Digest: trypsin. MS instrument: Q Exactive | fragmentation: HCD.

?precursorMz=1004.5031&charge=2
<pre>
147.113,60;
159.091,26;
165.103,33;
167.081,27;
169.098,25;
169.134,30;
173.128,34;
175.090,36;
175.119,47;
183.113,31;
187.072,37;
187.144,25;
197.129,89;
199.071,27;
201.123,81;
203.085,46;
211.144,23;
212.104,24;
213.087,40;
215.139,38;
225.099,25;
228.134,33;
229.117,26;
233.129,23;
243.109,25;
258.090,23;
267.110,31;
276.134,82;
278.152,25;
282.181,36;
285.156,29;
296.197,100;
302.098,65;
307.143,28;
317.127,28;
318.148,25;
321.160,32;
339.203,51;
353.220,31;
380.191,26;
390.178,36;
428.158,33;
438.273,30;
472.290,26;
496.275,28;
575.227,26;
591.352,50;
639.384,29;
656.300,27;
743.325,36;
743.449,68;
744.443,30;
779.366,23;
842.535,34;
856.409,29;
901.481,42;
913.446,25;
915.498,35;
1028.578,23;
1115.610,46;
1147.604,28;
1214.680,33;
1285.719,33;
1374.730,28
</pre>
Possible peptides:
  AMFQNMAVSLFEHELIK (99%)
Modifications: none
Calculated monoisotopic mass: 2006.9958 Da
Error: -2.1 ppm
Explained intensity: 16%
Backbone bonds with an ion: 8 of 16
Neutral mass: 2006.992 Da
Peak annotations: 147.11 (y1) | 175.09 (a2) | 203.09 (b2) | 575.23 (b5-17) | 639.38 (y5) | 915.50 (y7) | 1028.58 (y8) | 1115.61 (y9) | 1214.68 (y10) | 1285.72 (y11)